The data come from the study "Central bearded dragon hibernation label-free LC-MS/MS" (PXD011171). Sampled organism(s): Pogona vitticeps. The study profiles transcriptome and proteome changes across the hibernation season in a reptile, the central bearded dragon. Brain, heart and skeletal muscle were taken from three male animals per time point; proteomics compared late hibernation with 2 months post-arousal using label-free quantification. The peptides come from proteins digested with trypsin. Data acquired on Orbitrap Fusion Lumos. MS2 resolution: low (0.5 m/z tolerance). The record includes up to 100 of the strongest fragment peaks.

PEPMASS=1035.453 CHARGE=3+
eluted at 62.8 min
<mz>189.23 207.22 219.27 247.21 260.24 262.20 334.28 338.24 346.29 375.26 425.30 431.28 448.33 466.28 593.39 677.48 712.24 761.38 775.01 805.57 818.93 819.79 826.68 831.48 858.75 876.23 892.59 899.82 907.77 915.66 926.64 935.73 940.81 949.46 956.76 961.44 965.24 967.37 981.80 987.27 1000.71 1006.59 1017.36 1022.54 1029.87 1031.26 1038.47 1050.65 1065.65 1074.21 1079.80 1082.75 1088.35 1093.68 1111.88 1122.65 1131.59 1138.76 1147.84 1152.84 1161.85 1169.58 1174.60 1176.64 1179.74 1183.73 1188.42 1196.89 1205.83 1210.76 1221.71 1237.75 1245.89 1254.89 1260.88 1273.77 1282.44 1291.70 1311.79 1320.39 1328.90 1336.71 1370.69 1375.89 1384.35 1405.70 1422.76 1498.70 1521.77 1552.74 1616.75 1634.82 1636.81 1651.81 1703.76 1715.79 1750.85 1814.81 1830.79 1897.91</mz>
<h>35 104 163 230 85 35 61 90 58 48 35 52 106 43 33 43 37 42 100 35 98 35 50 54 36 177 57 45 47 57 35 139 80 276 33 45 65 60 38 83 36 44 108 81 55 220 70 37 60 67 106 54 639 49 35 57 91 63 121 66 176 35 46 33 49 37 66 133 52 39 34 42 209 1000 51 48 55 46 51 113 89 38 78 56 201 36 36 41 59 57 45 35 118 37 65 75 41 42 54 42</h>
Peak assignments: 189.23 (y2-H2O) | 207.22 (y2) | 219.27 (a2) | 247.21 (b2) | 338.24 (y3) | 346.29 (b3) | 448.33 (y4-H2O) | 466.28 (y4) | 677.48 (b6) | 761.38 (b14++) | 775.01 (b20+++) | 805.57 (b7) | 818.93 (b15++) | 876.23 (b16++) | 892.59 (b8) | 940.81 (b17-H2O++) | 949.46 (b17++) | 1031.26 (b18++) | 1050.65 (b10) | 1088.35 (b19++) | 1161.85 (b20++) | 1196.89 (b21++) | 1245.89 (b22-H2O++) | 1254.89 (b22++) | 1320.39 (b23++) | 1384.35 (b24++) | 1422.76 (b13) | 1521.77 (b14) | 1636.81 (b15) | 1750.85 (b16) | 1897.91 (b17)
Plausible peptides:
  VFVSEDKSSASREVDNFYNFADMQMGM	confident, 99%
PTMs: none | Elemental formula: C133H198N34O46S3 | Explained intensity: 56% | Protein: Protein XRP2 (RP2, A0A6J0TZH8) | Measured neutral mass: 3103.337 Da